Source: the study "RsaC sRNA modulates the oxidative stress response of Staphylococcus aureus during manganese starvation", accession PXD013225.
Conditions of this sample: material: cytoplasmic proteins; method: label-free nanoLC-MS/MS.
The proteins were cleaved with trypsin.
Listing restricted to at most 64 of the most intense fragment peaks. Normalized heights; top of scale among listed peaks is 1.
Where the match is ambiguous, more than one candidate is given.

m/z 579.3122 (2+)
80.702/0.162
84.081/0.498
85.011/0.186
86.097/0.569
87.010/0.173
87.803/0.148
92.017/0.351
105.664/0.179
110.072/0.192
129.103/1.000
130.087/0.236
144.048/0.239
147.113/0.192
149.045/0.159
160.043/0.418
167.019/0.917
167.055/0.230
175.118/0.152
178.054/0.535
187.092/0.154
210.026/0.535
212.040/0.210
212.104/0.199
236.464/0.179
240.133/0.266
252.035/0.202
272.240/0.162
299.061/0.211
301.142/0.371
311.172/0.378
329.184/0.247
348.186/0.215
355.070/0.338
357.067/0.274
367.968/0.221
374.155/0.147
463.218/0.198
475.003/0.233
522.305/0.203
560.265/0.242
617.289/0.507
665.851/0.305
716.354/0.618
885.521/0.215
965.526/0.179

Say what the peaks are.
mz,ion
147.113,y1
348.186,y4
463.218,y5
560.265,y6
617.289,y7
716.354,y8
329.184,b4
130.087,y1-NH3
240.133,b3-H2O
311.172,b4-H2O
129.103,a2
84.081,imm. K-NH3
86.097,imm. L/I

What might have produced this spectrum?
* GVTAIVGPN[Deamidated]GSGK (high)

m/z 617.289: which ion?
mz=617.289; ion=y7; description=the last 7 residues (GPNGSGK), charge 1+

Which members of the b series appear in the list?
b4.